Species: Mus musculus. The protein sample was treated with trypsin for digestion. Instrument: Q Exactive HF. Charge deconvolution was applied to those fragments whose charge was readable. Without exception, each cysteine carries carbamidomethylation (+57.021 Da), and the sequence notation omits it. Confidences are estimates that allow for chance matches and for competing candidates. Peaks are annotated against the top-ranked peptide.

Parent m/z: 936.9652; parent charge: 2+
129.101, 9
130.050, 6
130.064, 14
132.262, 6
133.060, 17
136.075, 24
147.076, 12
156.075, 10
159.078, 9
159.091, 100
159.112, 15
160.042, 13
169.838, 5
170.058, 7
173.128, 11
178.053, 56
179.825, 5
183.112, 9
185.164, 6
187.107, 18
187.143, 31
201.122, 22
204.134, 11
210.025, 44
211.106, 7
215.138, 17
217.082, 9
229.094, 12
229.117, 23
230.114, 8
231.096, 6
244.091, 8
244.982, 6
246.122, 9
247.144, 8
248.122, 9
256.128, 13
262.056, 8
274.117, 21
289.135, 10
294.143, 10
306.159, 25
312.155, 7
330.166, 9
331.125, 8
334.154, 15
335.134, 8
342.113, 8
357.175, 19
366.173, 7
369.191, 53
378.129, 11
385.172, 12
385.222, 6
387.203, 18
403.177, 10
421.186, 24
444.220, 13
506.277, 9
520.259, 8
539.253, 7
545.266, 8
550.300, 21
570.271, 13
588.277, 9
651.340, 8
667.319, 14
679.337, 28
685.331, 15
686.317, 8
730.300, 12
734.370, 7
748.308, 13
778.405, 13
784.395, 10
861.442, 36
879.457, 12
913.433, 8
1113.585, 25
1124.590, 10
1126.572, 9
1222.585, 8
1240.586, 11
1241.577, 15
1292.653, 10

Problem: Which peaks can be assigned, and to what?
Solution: y1+ +Q (147.076), y2+ +T (248.122), y6+ (685.331), y7+ +V (784.395), y8+ +E (913.433), y11+ +NNV (1240.586), b2+ +IS (201.122), b3+ +W (387.203), b7+ (861.442), y1-NH3+ (130.050), y2-H2O+ (230.114), y2-NH3+ (231.096), y6-H2O+ (667.319), y11-H2O+ (1222.585), b2-H2O+ (183.112), b3-H2O+ (369.191), a2+ (173.128), int(EVH) (366.173), int(SWF-H2O) (403.177), int(SWF) (421.186), immonium W (159.091)

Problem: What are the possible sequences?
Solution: ISWFVNNVEVHTAQTQ
Confidence: 99%